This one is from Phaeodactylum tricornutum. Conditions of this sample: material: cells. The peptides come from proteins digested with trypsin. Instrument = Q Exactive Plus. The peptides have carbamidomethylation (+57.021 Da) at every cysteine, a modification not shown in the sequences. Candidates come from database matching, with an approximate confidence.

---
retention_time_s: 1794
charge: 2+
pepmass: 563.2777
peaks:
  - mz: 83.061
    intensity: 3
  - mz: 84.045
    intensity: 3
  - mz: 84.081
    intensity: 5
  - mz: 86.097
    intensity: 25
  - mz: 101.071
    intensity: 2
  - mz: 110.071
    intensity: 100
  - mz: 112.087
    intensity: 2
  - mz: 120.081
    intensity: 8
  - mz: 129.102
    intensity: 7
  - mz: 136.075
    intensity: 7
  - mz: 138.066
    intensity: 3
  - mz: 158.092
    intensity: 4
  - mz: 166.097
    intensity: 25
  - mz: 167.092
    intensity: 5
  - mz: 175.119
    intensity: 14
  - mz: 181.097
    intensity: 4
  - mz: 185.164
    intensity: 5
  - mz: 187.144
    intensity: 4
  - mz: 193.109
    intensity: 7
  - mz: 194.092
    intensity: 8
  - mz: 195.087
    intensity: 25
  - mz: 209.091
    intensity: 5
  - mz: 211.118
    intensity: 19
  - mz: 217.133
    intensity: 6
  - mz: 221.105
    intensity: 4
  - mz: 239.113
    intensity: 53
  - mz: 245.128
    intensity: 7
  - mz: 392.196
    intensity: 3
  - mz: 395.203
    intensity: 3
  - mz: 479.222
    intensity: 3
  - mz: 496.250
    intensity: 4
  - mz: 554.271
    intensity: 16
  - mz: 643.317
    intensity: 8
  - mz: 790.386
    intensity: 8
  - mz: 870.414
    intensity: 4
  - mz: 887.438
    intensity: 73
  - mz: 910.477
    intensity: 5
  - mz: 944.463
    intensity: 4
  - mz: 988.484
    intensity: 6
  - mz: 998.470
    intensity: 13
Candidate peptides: {"HTPFFTGYR": 0.99}
Modified residues: none
Formula: C54H72N14O13
Theoretical neutral mass: 1124.5403 Da
Share of listed intensity explained: 69%
Precursor neutral mass: 1124.541 Da
Peak labels: y1 = 175.119, y3 = 395.203, y4 = 496.250, y5 = 643.317, y6 = 790.386, y7 = 887.438, y8 = 988.484, b2 = 239.113, y1-NH3 = 158.092, y4-NH3 = 479.222, y7-NH3 = 870.414, b2-H2O = 221.105, a2 = 211.118, parent-H2O(2+) = 554.271, PF-CO internal = 217.133, PF internal = 245.128, PFF internal = 392.196, imm. H = 110.071, imm. R-NH3 = 112.087, imm. F = 120.081, imm. Y = 136.075